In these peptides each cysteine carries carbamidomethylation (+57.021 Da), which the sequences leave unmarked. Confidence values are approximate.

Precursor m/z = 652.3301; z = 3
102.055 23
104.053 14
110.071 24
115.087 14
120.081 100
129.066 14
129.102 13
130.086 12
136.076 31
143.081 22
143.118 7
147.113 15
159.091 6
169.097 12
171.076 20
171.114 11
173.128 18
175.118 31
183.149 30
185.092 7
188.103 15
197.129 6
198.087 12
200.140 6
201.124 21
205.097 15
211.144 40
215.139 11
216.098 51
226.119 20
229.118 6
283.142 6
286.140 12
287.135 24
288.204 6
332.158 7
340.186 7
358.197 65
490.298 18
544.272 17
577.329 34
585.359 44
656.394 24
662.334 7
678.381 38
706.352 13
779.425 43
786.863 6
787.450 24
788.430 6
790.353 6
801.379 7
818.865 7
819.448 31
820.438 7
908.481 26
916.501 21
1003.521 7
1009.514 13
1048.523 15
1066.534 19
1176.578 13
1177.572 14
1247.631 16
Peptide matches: {"NTAVDLFGAGTETTSTTLR": "99%"}
Molecular formula: C82H135N23O32; Monoisotopic mass: 1953.9643 Da; Mass error: +2.1 ppm; Protein match: Cytochrome P450 2C9 (CYP2C9, P11712); Taxon: Homo sapiens; Neutral mass: 1953.968 Da
Fragment assignments: Imm-E (102.055) | Imm-F (120.081) | y1 (175.118) | a2 (188.103) | b2-H2O (198.087) | b2 (216.098) | int. AVD (286.140) | b3 (287.135) | y2 (288.204) | y4 (490.298) | y5 (577.329) | y13-H2O++ (662.334) | y6 (678.381) | y7 (779.425) | b8-NH3 (801.379) | y8 (908.481) | y9 (1009.514) | y10-H2O (1048.523) | y10 (1066.534) | y12-H2O (1176.578) | y12-NH3 (1177.572)

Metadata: Taxonomy: Homo sapiens. Sample details: method: Q Exactive, LC-MS/MS. The data were collected using HCD fragmentation.